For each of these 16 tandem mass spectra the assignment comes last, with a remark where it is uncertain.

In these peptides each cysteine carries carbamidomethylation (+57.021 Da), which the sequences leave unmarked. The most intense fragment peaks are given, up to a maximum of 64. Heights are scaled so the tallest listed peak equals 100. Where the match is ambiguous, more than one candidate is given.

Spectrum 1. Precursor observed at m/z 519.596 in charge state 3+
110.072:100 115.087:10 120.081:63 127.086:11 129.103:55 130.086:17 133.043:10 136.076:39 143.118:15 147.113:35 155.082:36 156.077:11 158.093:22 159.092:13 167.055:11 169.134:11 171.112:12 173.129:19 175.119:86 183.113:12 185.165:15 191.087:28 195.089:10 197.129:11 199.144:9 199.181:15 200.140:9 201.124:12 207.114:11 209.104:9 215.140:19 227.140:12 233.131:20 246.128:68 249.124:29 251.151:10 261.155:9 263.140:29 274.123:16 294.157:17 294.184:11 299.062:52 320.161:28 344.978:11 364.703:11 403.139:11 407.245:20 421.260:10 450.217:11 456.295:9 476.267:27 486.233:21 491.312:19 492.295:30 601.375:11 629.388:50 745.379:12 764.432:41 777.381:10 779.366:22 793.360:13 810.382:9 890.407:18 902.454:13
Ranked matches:
1. RVDDIGDGPLANDAK as its M+1 isotope, low, 55%
Neutral mass: 1555.766 Da (M+1 peak)
Peak assignments: 129.103 -> y1-H2O; 147.113 -> y1; 320.161 -> b6-NH3²⁺; 486.233 -> b4; 130.086 -> y1-NH3; 201.124 -> y2-NH3; 364.703 -> y7²⁺; 200.140 -> y2-H2O; 810.382 -> b8-H2O

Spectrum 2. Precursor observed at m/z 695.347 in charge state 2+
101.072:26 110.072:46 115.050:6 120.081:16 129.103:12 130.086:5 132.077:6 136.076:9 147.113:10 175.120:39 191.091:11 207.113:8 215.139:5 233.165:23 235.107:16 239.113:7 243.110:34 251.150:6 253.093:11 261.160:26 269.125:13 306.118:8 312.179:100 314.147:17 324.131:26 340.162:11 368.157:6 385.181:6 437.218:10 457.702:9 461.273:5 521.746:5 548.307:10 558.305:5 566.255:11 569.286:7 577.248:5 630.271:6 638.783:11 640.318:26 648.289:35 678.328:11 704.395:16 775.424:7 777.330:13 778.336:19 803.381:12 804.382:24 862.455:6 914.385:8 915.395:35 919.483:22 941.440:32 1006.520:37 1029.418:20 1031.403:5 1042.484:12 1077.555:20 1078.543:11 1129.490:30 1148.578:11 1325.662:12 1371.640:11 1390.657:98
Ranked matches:
1. YALTHYAAADHR as its M+1 isotope, high, 90%
Monoisotopic mass: 1387.6633 Da; Taxon: Streptomyces rimosus; Neutral mass: 1388.679 Da (M+1 peak); Residues whose order the peaks leave open: Y1-A2, L3-H5, A8-D10
Peak assignments: 312.179 -> y2; 110.072 -> imm H; 175.120 -> y1; 640.318 -> y6; 324.131 -> int ADH; 804.382 -> y7 M+1; 235.107 -> b2; 803.381 -> y7; 437.218 -> b8-H2O²⁺; 136.076 -> imm Y; 207.113 -> a2; 569.286 -> y5

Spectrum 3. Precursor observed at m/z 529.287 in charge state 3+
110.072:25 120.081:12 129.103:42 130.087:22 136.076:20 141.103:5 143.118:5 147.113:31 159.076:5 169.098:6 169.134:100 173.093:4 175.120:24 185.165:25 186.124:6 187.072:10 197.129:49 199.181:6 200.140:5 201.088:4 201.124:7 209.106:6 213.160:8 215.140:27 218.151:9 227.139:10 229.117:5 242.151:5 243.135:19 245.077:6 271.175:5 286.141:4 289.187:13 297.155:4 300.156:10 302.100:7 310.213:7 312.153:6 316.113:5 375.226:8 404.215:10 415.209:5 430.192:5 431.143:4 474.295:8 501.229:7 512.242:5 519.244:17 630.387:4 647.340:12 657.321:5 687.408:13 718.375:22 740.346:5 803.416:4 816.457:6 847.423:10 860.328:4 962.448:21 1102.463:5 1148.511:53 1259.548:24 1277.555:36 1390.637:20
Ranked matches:
1. QISVN[Deamidated]GGLEGGVVVEK, moderate, 70%
2. Q[Deamidated]ISVNGGLEGGVVVEK, very low, 15%
Taxon: Streptomyces rimosus; Neutral mass: 1584.839 Da
Peak assignments for the leading candidate: 129.103 -> y1-H2O; 147.113 -> y1; 130.087 -> y1-NH3; 687.408 -> y7; 375.226 -> y3; 474.295 -> y4; 816.457 -> y8; 312.153 -> b3-NH3; 657.321 -> b7; 242.151 -> b2; 630.387 -> y6

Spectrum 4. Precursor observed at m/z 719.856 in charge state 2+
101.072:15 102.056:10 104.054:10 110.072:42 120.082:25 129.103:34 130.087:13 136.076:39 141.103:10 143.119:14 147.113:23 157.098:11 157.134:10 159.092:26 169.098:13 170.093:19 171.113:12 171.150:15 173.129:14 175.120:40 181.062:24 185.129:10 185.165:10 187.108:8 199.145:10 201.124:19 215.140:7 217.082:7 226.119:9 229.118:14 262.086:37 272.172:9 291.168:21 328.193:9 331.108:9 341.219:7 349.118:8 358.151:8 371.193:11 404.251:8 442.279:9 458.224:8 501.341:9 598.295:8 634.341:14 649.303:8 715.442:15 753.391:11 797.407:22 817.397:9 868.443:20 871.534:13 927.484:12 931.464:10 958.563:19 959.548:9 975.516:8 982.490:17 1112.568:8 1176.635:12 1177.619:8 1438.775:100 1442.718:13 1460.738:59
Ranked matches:
1. NM[Oxidation]SMSGVVDLAAVK as its M+1 isotope, high, 95%
Monoisotopic mass: 1436.7003 Da; Taxon: Streptomyces rimosus; Neutral mass: 1437.697 Da (M+1 peak); Residues whose order the peaks leave open: N1-M2, G6-V7, V8-D9, L10-V13
Peak assignments: 262.086 -> b2; 129.103 -> y1-H2O; 147.113 -> y1; 958.563 -> y10; 715.442 -> y7; 871.534 -> y9; 130.087 -> y1-NH3; 1176.635 -> y12; 104.054 -> imm M; 501.341 -> y5; 331.108 -> b3-H2O; 349.118 -> b3
Looks chimeric with: VGGGWNAYTEISGK/2 at m/z 719.85, with 157.098 -> b2; 291.168 -> y3; 404.251 -> y4; 634.341 -> y6; 797.407 -> y7; 868.443 -> y8; 982.490 -> y9

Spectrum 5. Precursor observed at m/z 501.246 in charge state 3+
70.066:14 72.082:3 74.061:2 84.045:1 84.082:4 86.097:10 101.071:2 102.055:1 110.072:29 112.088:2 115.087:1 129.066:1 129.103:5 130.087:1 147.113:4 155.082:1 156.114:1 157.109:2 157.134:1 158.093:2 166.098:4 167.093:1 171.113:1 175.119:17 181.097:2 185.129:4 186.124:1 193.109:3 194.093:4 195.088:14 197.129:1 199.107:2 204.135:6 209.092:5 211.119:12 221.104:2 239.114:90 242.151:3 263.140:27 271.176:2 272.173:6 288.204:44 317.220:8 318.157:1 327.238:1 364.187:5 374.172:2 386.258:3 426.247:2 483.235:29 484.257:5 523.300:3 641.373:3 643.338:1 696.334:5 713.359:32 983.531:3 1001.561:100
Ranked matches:
1. TDMSRPPGHPPGPR, low, 45%
Neutral mass: 1500.716 Da
Peak assignments: 110.072 -> imm H; 175.119 -> y1; 70.066 -> imm P; 272.173 -> y2; 523.300 -> y5; 158.093 -> y1-NH3; 74.061 -> a1; 426.247 -> y4; 112.088 -> imm R-NH3; 157.109 -> y1-H2O; 643.338 -> y12²⁺

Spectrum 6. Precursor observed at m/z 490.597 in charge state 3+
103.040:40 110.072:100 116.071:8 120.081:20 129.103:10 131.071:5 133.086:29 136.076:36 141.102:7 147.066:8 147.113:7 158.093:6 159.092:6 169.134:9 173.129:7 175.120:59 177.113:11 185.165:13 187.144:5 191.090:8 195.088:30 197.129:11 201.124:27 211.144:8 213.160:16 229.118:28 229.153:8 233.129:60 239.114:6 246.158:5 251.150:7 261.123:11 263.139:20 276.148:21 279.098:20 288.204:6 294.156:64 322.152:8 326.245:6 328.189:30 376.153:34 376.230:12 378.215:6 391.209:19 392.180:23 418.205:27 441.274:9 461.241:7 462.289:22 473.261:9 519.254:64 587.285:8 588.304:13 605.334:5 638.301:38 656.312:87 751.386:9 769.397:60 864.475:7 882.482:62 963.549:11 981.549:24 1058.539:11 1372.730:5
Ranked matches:
1. PYDIVLLHTGADR, very high, 99%
Monoisotopic mass: 1468.7674 Da; Taxon: Streptomyces rimosus; Neutral mass: 1468.769 Da; Residues whose order the peaks leave open: G10-D12
Peak assignments: 110.072 -> imm H; 656.312 -> y6; 519.254 -> y5; 882.482 -> y8; 769.397 -> y7; 233.129 -> a2; 175.120 -> y1; 638.301 -> y6-H2O; 136.076 -> imm Y; 376.153 -> b3; 328.189 -> int DIV; 229.118 -> int DI; 201.124 -> int DI-CO; 418.205 -> y4; 981.549 -> y9; 392.180 -> int YDI; 279.098 -> int YD; 213.160 -> int IV; 185.165 -> int IV-CO; 588.304 -> b5; 261.123 -> b2; 441.274 -> int DIVL; 751.386 -> y7-H2O; 864.475 -> y8-H2O; 251.150 -> int LH; 239.114 -> int HT; 326.245 -> int IVL; 158.093 -> y1-NH3; 605.334 -> y11²⁺; 1372.730 -> y12

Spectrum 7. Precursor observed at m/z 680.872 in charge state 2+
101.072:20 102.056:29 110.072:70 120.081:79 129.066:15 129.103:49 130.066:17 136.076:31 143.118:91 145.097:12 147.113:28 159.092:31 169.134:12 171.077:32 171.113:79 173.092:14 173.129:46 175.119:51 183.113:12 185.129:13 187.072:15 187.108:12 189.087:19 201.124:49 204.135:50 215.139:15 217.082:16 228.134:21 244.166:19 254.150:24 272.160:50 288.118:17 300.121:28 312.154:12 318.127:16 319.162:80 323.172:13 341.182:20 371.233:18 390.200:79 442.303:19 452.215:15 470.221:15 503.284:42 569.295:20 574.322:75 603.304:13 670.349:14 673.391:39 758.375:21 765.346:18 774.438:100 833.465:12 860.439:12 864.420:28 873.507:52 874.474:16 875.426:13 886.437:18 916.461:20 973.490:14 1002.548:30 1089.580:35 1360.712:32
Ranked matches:
1. GLTSEVTVALAN[Deamidated]GK, very high, 99%
Monoisotopic mass: 1359.7246 Da; Taxon: Streptomyces rimosus; Neutral mass: 1359.729 Da; Residues whose order the peaks leave open: G1-L2
Peak assignments: 774.438 -> y8; 143.118 -> a2; 319.162 -> y3; 390.200 -> y4; 171.113 -> b2; 574.322 -> y6; 873.507 -> y9; 272.160 -> b3; 204.135 -> y2; 201.124 -> int VT; 129.103 -> y1-H2O; 173.129 -> int VT-CO; 503.284 -> y5; 673.391 -> y7; 1089.580 -> y11; 171.077 -> int TS-H2O; 1002.548 -> y10; 102.056 -> imm E; 147.113 -> y1; 254.150 -> b3-H2O; 569.295 -> b6-H2O; 341.182 -> b4-H2O; 189.087 -> int TS; 244.166 -> a3; 217.082 -> int SE; 187.072 -> int AN[Deamidated]; 470.221 -> b5-H2O; 215.139 -> int LT; 670.349 -> b7-H2O; 185.129 -> int AL; 183.113 -> int VT-H2O; 187.108 -> y2-NH3

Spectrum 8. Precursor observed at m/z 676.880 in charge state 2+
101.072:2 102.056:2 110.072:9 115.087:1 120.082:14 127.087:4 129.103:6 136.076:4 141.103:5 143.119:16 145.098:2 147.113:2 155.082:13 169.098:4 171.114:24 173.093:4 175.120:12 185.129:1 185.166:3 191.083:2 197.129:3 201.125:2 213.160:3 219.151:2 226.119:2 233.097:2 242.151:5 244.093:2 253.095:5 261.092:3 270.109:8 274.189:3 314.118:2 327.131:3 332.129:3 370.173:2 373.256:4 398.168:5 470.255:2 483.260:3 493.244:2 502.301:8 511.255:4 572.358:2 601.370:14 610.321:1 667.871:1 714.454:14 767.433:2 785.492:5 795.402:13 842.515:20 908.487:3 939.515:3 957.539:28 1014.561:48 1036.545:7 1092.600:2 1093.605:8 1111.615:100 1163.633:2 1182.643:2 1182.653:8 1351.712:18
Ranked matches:
1. GIAPGN[Deamidated]GALVEVVR, very high, 99%
Monoisotopic mass: 1351.7460 Da; Taxon: Streptomyces rimosus; Neutral mass: 1351.745 Da; Residues whose order the peaks leave open: G1-I2
Peak assignments: 1111.615 -> y11; 1014.561 -> y10; 957.539 -> y9; 171.114 -> b2; 842.515 -> y8; 143.119 -> a2; 601.370 -> y5; 714.454 -> y6; 155.082 -> int PG; 175.120 -> y1; 502.301 -> y4; 1093.605 -> y11-H2O; 270.109 -> int PGN[Deamidated]; 785.492 -> y7; 141.103 -> int AP-CO; 242.151 -> b3; 398.168 -> int PGN[Deamidated]GA; 127.087 -> int PG-CO; 169.098 -> int AP; 511.255 -> b6; 373.256 -> y3; 327.131 -> int PGN[Deamidated]G; 185.166 -> int LV-CO; 213.160 -> int LV; 274.189 -> y2; 483.260 -> a6; 226.119 -> int APG; 1182.643 -> y12; 102.056 -> imm E; 244.093 -> int N[Deamidated]GA; 493.244 -> b6-H2O; 667.871 -> p-H2O²⁺; 185.129 -> int IA

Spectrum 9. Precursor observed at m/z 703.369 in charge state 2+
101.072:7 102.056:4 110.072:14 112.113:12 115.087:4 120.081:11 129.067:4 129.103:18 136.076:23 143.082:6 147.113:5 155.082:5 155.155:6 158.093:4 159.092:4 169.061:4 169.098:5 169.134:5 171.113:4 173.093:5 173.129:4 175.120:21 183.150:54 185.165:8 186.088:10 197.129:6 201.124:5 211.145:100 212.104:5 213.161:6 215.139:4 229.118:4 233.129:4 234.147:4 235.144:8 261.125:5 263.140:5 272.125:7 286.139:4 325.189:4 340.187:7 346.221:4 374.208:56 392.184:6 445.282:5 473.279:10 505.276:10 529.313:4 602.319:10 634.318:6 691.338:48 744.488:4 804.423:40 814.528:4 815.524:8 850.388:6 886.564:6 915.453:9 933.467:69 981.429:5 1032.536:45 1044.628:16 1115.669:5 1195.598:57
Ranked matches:
1. [Delta:H(2)C(2)]-LAYVEIGEQTTR, high, 85%
Monoisotopic mass: 1404.7249 Da; Taxon: Streptomyces rimosus; Neutral mass: 1404.723 Da; Residues whose order the peaks leave open: L1-A2, Q9-T11
Peak assignments: 211.145 -> b2; 933.467 -> y8; 1195.598 -> y10; 374.208 -> b3; 183.150 -> a2; 691.338 -> y6; 1032.536 -> y9; 804.423 -> y7; 136.076 -> imm Y; 175.120 -> y1; 112.113 -> a1; 473.279 -> b4; 505.276 -> y4; 602.319 -> b5; 915.453 -> y8-H2O; 235.144 -> int YV-CO; 101.072 -> imm Q; 634.318 -> y5; 392.184 -> int YVE; 201.124 -> int VE-CO; 445.282 -> a4; 263.140 -> int YV; 102.056 -> imm E; 171.113 -> int IG; 158.093 -> y1-NH3; 229.118 -> int VE

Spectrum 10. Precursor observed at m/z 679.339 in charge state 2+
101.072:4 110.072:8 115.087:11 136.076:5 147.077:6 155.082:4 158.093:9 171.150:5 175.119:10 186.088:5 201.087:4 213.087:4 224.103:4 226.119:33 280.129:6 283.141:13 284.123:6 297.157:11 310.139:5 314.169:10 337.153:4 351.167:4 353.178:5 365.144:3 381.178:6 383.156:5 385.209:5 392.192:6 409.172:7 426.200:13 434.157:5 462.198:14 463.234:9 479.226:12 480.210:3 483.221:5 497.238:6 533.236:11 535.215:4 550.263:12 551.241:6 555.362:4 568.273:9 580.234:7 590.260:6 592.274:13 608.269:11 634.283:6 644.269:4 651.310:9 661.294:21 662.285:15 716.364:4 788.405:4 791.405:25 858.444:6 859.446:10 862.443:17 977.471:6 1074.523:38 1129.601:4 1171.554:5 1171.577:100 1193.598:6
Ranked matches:
1. NAPPDAPGAYVER as its M+1 isotope, high, 90%
Monoisotopic mass: 1355.6470 Da; Taxon: Streptomyces rimosus; Neutral mass: 1356.663 Da (M+1 peak); Residues whose order the peaks leave open: N1-A2, P7-E12
Peak assignments: 1171.577 -> y11; 1074.523 -> y10; 226.119 -> int APG; 791.405 -> y7; 862.443 -> y8; 283.141 -> b3; 297.157 -> int APGA; 175.119 -> y1; 158.093 -> a2; 284.123 -> int PDA; 381.178 -> int APPD; 977.471 -> y9; 310.139 -> int PPD; 186.088 -> b2; 136.076 -> imm Y

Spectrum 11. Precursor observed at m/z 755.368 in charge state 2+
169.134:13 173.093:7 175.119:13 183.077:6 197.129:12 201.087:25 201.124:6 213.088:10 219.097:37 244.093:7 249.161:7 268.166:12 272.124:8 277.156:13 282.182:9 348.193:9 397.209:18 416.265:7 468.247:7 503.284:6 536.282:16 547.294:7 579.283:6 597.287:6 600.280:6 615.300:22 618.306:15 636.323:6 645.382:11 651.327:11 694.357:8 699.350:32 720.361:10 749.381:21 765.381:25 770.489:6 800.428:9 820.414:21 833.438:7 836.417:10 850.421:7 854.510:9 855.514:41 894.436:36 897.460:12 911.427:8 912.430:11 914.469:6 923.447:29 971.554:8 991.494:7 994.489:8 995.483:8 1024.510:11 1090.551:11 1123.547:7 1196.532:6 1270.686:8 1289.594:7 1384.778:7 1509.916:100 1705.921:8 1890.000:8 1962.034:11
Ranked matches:
1. LYAAQFAEPVAEAE as its M+1 isotope, very high, 99%
Monoisotopic mass: 1507.7195 Da; Taxon: Streptomyces rimosus; Neutral mass: 1508.721 Da (M+1 peak); Residues whose order the peaks leave open: L1-Y2, A4-Q5, A7-E8, A11-E12, A13-E14
Peak assignments: 219.097 -> y2; 894.436 -> b8; 201.087 -> y2-H2O; 615.300 -> y6; 397.209 -> int AEPV; 277.156 -> b2; 268.166 -> int PVA; 1090.551 -> b10; 348.193 -> b3; 694.357 -> b6; 272.124 -> int AEA; 249.161 -> a2; 468.247 -> int PVAEA; 991.494 -> b9; 547.294 -> b5; 597.287 -> y6-H2O

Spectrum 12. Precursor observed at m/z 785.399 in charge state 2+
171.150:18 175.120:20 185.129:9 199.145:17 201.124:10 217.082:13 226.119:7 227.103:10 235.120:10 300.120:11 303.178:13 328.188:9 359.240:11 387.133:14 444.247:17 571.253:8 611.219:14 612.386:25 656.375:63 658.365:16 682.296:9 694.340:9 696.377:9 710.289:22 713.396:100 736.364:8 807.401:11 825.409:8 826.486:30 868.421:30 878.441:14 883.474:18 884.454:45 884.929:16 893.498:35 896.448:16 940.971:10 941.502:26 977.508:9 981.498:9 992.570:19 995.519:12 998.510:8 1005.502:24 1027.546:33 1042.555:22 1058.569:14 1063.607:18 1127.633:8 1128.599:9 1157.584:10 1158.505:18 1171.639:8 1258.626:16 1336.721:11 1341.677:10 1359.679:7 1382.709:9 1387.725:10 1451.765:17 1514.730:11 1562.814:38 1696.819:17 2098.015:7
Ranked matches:
1. VVIVGAGFAGYECAR as its M+1 isotope, low, 40%
Neutral mass: 1568.783 Da (M+1 peak)
Peak assignments: 175.120 -> y1; 1158.505 -> y11; 171.150 -> a2; 199.145 -> b2

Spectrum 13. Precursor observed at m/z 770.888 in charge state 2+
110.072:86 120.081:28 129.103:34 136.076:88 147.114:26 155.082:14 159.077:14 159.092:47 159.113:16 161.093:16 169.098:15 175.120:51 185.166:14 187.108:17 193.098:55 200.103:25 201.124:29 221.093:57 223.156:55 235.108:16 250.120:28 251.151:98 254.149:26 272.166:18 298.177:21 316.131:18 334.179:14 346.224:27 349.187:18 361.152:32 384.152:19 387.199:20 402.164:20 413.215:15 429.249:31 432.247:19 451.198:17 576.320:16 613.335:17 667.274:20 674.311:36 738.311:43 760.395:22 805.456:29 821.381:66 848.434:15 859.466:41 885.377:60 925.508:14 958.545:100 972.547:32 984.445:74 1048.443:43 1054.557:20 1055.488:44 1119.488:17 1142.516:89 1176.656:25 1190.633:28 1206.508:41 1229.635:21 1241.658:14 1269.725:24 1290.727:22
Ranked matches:
1. ADIWEQALSLHEK as its M+1 isotope, low, 40%
Neutral mass: 1539.761 Da (M+1 peak)
Peak assignments: 110.072 -> imm H; 159.092 -> imm W; 129.103 -> y1-H2O; 147.114 -> y1; 1054.557 -> y9; 272.166 -> a3; 613.335 -> y5; 413.215 -> y3; 159.077 -> a2; 925.508 -> y8

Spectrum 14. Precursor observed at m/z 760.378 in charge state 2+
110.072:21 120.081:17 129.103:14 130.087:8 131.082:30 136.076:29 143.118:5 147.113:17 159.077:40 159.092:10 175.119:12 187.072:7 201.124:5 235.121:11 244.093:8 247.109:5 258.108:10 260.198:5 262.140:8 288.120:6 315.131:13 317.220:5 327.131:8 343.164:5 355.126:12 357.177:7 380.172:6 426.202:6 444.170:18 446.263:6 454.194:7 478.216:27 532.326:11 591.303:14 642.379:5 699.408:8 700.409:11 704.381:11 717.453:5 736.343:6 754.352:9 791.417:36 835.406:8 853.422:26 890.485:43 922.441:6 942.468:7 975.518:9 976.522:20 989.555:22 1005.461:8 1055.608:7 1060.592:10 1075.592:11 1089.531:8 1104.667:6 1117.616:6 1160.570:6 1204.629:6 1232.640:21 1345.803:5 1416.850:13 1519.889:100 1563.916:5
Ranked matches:
1. SAEN[Deamidated]GAVVSLISEDK, very high, 99%
Monoisotopic mass: 1518.7413 Da; Taxon: Streptomyces rimosus; Neutral mass: 1518.741 Da; Residues whose order the peaks leave open: S1-A2, S12-E13
Peak assignments: 890.485 -> y8; 159.077 -> b2; 791.417 -> y7; 131.082 -> a2; 478.216 -> y4; 989.555 -> y9; 1232.640 -> y12; 147.113 -> y1; 129.103 -> y1-H2O; 591.303 -> y5; 704.381 -> y6; 1060.592 -> y10; 244.093 -> int N[Deamidated]GA; 262.140 -> y2; 130.087 -> y1-NH3; 288.120 -> b3; 1117.616 -> y11; 343.164 -> int N[Deamidated]GAV

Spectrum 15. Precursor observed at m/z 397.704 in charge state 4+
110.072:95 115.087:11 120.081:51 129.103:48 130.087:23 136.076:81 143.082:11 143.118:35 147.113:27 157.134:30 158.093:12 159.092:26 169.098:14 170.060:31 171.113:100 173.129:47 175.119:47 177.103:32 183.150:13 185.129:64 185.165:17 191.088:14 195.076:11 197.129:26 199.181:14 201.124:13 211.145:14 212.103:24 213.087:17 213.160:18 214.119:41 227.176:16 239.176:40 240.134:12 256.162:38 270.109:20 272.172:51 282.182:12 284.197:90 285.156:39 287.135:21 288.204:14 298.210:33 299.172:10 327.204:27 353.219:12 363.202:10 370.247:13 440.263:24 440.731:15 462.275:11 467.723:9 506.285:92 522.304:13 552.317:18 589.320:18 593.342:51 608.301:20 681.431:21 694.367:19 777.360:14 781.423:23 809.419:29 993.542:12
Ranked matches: not identified
Neutral mass: 1586.787 Da

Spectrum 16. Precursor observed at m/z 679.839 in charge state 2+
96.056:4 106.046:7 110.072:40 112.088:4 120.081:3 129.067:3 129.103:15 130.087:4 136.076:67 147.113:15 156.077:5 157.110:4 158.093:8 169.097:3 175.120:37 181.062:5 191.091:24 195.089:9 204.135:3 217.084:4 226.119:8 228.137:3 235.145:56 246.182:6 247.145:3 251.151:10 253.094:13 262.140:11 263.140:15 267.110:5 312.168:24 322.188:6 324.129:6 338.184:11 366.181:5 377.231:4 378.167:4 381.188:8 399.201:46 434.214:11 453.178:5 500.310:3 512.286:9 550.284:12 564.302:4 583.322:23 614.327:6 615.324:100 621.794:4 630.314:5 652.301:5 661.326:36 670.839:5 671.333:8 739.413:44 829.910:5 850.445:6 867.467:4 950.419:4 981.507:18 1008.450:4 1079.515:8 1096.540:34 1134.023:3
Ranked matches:
1. VYN[Deamidated]NQGVAIHDK, very high, 99%
Monoisotopic mass: 1357.6626 Da; Taxon: Streptomyces rimosus; Neutral mass: 1357.663 Da; Residues whose order the peaks leave open: G6-V7
Peak assignments: 136.076 -> imm Y; 235.145 -> a2; 399.201 -> y3; 739.413 -> y7; 110.072 -> imm H; 1096.540 -> y10; 583.322 -> y5; 981.507 -> y9; 129.103 -> y1-H2O; 263.140 -> b2; 147.113 -> y1; 253.094 -> int HD; 262.140 -> y2; 251.151 -> int IH; 512.286 -> y4; 381.188 -> y3-H2O; 671.333 -> p-NH3²⁺; 322.188 -> int AIH; 850.445 -> y8-NH3; 366.181 -> int IHD; 670.839 -> p-H2O²⁺; 630.314 -> y11²⁺; 621.794 -> y11-NH3²⁺; 130.087 -> y1-NH3; 378.167 -> b3; 867.467 -> y8; 228.137 -> int GVA

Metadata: The sample under study is from Streptomyces rimosus subsp. rimosus. Proteins were proteolysed with trypsin. Note that the instrument was Q Exactive HF. Processing: isotope clusters collapsed and converted to charge 1; other peaks left as measured.